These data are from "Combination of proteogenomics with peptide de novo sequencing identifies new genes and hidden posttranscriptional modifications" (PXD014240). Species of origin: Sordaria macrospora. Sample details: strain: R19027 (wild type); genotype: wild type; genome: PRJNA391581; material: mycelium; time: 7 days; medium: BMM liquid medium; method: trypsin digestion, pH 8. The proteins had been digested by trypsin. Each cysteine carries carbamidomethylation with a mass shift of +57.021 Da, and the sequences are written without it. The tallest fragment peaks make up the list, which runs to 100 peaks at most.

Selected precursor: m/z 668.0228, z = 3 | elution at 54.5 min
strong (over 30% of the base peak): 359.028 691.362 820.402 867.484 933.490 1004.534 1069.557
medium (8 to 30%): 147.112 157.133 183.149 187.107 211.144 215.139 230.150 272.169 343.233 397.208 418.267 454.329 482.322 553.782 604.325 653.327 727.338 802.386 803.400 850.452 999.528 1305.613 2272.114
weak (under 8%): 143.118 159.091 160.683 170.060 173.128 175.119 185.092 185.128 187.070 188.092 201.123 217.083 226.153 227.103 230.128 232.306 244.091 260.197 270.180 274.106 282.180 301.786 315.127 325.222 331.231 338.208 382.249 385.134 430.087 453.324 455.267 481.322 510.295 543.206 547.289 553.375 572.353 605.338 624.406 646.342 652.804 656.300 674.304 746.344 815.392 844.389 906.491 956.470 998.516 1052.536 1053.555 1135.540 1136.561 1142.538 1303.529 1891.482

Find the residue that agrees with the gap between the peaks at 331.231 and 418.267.
Observed 87.036, residue mass 87.032, matched to serine (S).

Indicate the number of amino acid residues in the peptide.
It contains 19 residues.

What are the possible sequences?
TKIPIADQMAIESGESALK
Posterior probability: 99%

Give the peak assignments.
147.11 y1, 157.13 internal IA-CO, 183.15 internal IP-CO, 185.13 internal IA, 187.07 internal AD, 201.12 y4-NH3++, 211.14 internal IP, 217.08 internal ES, 230.15 b2, 244.09 internal DQ, 260.20 y2, 282.18 internal PIA, 315.13 internal ADQ, 325.22 b3-H2O, 331.23 y3, 343.23 b3, 397.21 internal PIAD, 418.27 y4, 553.38 b5, 604.33 y6, 624.41 b6, 656.30 internal PIADQM, 691.36 y7, 802.39 y8-H2O, 820.40 y8, 850.45 b8-NH3, 867.48 b8, 933.49 y9, 998.52 b9, 1004.53 y10, 1052.54 b10-NH3, 1069.56 b10